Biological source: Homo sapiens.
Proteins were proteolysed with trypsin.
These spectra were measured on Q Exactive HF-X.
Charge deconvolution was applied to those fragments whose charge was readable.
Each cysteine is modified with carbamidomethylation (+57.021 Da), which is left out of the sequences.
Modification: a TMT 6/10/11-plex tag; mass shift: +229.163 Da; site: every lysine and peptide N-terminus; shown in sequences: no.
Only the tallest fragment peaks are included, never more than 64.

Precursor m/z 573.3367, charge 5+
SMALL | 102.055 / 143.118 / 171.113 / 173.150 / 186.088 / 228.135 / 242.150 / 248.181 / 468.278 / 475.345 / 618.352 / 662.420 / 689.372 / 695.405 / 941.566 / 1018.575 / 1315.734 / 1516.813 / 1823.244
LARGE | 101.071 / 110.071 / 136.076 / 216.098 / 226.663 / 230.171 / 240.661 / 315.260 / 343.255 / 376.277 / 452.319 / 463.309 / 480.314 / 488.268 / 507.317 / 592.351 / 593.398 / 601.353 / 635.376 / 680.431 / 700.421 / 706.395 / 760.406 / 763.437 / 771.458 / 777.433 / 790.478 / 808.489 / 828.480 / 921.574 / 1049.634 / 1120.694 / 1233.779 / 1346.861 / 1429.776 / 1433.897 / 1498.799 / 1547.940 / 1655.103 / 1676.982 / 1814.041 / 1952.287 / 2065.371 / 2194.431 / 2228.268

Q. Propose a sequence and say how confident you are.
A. {"LHISQLQHENSILKGAQMK": 0.99}

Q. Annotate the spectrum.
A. 376.277: y1 | 507.317: y2 | 635.376: y3 | 763.437: y5 | 1120.694: y6 | 1233.779: y7 | 1346.861: y8 | 1433.897: y9 | 1547.940: y10 | 1676.982: y11 | 1814.041: y12 | 343.255: b1 | 480.314: b2 | 240.661: b2^2+ | 593.398: b3 | 680.431: b4 | 808.489: b5 | 921.574: b6 | 1049.634: b7 | 1315.734: b9 | 1429.776: b10 | 1516.813: b11 | 618.352: y3-NH3 | 662.420: b4-H2O | 790.478: b5-H2O | 706.395: b10-H2O^2+ | 1498.799: b11-H2O | 315.260: a1 | 452.319: a2 | 216.098: int SQ | 242.150: int QL | 101.071: immonium Q | 102.055: immonium E | 110.071: immonium H | 230.171: whole tag